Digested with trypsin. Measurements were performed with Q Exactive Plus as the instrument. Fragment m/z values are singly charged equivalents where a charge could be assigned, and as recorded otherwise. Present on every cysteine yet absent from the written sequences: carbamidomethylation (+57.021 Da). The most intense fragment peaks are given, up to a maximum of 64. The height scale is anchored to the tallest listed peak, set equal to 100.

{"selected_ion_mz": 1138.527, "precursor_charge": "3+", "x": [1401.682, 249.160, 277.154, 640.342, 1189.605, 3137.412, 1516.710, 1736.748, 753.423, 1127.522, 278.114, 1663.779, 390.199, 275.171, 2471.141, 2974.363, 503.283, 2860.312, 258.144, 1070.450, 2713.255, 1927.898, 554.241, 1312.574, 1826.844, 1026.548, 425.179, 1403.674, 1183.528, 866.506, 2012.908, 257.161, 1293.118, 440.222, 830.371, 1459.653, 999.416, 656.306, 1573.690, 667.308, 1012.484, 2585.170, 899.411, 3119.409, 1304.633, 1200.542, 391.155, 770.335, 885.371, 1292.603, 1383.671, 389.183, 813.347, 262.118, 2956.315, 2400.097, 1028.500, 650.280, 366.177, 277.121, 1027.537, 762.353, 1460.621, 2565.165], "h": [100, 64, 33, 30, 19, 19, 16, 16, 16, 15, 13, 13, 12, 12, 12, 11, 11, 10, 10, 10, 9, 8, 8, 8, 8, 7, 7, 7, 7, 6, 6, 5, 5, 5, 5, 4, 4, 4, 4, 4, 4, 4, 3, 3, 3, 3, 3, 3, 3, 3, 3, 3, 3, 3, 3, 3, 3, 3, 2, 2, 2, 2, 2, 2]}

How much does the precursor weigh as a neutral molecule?
3412.559 Da, the result of (m/z minus 1.00728) times 3.

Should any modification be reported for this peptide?
The answer is no.

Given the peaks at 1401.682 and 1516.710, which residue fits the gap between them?
The distance between the peaks is 115.028, which fits the residue mass of aspartate (D), 115.027.

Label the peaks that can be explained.
275.171: y2+, 390.199: y3+, 503.283: y4+, 640.342: y5+, 753.423: y6+, 866.506: y7+, 1026.548: y8+, 1189.605: y9+, 1304.633: y10+, 1401.682: y11+, 1516.710: y12+, 1663.779: y13+, 1826.844: y14+, 1927.898: y15+, 1028.500: y16++, 2400.097: y19+, 1200.542: y19++, 2471.141: y20+, 1292.603: y21++, 2713.255: y22+, 2860.312: y23+, 2974.363: y24+, 3137.412: y25+, 277.154: b2+, 440.222: b3+, 830.371: b6+, 2012.908: b16+, 257.161: y2-H2O+, 258.144: y2-NH3+, 1383.671: y11-H2O+, 2956.315: y24-H2O+, 3119.409: y25-H2O+, 813.347: b6-NH3+, 249.160: a2+, 262.118: internal NF, 277.121: internal FE, 278.114: internal YN, 366.177: internal HLD, 425.179: internal YNF, 762.353: internal PDYCII

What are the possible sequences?
YIYNFELANDDKTYFDPDYCIIHLDQK
Assignment confidence: secure, 99%
Next best: n/a

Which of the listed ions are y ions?
y2, y3, y4, y5, y6, y7, y8, y9, y10, y11, y12, y13, y14, y15, y16, y19, y20, y21, y22, y23, y24 and y25.

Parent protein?
Putative digeranylgeranylglycerophospholipid reductase (NVIE_012510, A0A060HFV5), residues 200 to 226.

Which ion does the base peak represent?
Ion: y11+. m/z: 1401.682. Corresponds to the last 11 residues (PDYCIIHLDQK), charge 1+.

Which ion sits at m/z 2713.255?
m/z 2713.255 is due to y22+, that is, the last 22 residues (ELANDDKTYFDPDYCIIHLDQK), charge 1+.